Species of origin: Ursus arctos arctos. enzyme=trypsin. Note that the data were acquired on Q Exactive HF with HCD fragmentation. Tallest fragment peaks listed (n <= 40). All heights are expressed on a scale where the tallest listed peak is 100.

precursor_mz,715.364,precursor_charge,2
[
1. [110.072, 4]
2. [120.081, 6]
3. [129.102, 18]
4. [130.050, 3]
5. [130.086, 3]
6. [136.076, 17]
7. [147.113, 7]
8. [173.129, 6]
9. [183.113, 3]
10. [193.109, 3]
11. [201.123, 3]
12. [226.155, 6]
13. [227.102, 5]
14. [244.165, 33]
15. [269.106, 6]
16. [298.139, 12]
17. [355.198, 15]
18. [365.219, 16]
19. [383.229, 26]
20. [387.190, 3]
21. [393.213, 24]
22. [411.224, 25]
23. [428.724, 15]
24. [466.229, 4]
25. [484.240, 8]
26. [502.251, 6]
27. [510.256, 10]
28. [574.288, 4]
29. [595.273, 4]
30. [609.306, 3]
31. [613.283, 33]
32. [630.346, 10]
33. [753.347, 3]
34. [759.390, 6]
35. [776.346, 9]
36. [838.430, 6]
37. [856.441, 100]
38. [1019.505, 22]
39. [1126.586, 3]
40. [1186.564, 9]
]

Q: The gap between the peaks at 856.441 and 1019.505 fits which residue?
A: They sit 163.064 apart, and that matches tyrosine (Y) (residue mass 163.063).

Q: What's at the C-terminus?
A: The residue is lysine (K).

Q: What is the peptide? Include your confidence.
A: [Gln->pyro-Glu]-QVSLYPEKEEPK
ID confidence: very strong, 99%

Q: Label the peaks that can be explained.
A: y7 (856.441), PEKEE internal (613.283), y2 (244.165), a4 (383.229), b4 (411.224), b4-H2O (393.213), y8 (1019.505), y1-H2O (129.102), immonium Y (136.076), y3-H2O (355.198), y7++ (428.724), b3 (298.139), y8++ (510.256), y5 (630.346), b10 (1186.564), y4-H2O (484.240), y1 (147.113), y2-H2O (226.155), SL-CO internal (173.129), y6 (759.390), y7-H2O (838.430), y4 (502.251), PE internal (227.102), b5 (574.288), a2 (183.113), y1-NH3 (130.086), SL internal (201.123), EKE internal (387.190)

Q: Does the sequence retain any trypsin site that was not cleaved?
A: Yes, 1: after K8.

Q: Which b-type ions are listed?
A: b3, b4, b5 and b10.